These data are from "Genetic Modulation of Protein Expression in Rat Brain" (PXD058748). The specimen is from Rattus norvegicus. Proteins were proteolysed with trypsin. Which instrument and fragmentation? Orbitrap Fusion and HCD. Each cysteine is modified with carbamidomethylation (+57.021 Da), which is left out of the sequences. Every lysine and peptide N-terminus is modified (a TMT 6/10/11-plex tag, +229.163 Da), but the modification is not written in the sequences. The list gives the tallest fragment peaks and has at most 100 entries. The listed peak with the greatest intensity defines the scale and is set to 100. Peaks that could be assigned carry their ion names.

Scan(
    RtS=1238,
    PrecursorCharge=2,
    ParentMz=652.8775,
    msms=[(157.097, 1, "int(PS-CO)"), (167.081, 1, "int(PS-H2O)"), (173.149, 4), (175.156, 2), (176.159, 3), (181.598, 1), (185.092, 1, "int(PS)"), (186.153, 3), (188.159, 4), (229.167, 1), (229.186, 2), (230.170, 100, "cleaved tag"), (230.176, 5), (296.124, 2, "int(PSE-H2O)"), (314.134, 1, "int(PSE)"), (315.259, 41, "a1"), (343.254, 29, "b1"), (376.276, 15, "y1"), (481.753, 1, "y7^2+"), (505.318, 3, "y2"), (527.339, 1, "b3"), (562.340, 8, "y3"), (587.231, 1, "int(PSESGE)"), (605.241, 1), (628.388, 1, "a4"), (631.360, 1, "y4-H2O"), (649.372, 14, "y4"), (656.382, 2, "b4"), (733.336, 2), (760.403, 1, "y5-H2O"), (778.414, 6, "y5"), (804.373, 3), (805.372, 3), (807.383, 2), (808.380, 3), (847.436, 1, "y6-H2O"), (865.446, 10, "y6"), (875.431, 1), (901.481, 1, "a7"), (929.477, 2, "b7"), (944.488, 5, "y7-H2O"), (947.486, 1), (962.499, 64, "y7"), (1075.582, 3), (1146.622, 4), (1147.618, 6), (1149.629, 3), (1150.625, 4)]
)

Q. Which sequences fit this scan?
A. IPSESGEK
Assignment confidence: 0.99